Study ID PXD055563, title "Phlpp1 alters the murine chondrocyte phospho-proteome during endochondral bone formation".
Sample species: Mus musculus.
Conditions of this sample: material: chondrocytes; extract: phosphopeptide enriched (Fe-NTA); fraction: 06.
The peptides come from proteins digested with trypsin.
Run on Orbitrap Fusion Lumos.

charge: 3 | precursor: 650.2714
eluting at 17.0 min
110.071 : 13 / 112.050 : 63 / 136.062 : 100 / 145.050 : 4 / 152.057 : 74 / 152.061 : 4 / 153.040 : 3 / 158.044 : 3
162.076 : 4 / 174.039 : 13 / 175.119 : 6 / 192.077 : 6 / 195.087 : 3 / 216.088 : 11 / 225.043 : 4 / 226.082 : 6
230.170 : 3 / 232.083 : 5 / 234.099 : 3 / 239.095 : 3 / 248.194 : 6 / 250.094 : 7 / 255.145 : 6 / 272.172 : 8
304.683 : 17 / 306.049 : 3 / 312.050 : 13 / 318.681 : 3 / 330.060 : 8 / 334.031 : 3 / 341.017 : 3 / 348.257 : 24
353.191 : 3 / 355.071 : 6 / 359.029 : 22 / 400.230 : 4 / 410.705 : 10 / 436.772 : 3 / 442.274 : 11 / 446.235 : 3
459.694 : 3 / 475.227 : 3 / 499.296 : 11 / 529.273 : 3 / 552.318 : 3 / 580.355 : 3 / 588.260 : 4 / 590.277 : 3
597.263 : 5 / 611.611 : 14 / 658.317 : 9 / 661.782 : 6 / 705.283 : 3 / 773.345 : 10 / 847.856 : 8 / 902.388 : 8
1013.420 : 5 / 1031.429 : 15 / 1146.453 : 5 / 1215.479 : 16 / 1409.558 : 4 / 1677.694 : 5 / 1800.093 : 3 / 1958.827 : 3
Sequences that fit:
1. [TMTpro]-HGHS[Phospho]DEEDEEQPR (prob. 99%)
Formula: C69[13C]7H115N22[15N]2O34P; Monoisotopic mass: 1947.7921 Da; Error: +0.2 ppm; Matched intensity: 26%; Bonds covered: 12 of 12; Neutral mass: 1947.792 Da; Specificity: one end was not made by the enzyme
Matched peaks:
110.071 imm H
175.119 y1
255.145 y2-NH3
272.172 y2
318.681 b3 2+
353.191 b4-H3PO4 2+
400.230 y3
410.705 b5-H3PO4 2+
442.274 b1
459.694 b5 2+
475.227 b6-H3PO4 2+
499.296 b2
529.273 y4
597.263 b8-H3PO4 2+
658.317 y5
661.782 b9-H3PO4 2+
705.283 y12-H3PO4 2+
773.345 y6
902.388 y7
1013.420 y8-H2O
1031.429 y8
1146.453 y9
1215.479 y10-H3PO4
1409.558 y12-H3PO4